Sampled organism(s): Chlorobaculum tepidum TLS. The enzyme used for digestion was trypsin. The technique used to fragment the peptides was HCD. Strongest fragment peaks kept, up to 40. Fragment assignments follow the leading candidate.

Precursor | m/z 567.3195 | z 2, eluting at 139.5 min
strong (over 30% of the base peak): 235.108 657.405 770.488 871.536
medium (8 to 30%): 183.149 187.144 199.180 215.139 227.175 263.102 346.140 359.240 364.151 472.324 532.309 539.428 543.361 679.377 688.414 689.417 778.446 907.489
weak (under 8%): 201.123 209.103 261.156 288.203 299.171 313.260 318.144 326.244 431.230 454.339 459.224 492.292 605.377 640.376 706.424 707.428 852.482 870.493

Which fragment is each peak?
y6	657.41
a2	235.11
y8	871.54
y7	770.49
b3-H2O	346.14
b2	263.10
y5	543.36
internal-TI-CO	187.14
b3	364.15
y4	472.32
y3	359.24
internal-TI	215.14
y2	288.20
y6-NH3	640.38
b4-H2O	459.22
internal-INA	299.17

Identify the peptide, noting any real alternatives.
DFTINALALR
Assignment confidence: 0.99
Apparently also in the isolation window: ILEVFGTLGGK, 2+, precursor 567.33. Ions: b2 227.18, y3 261.16, y6 532.31, y7 679.38, y8 778.45, y9 907.49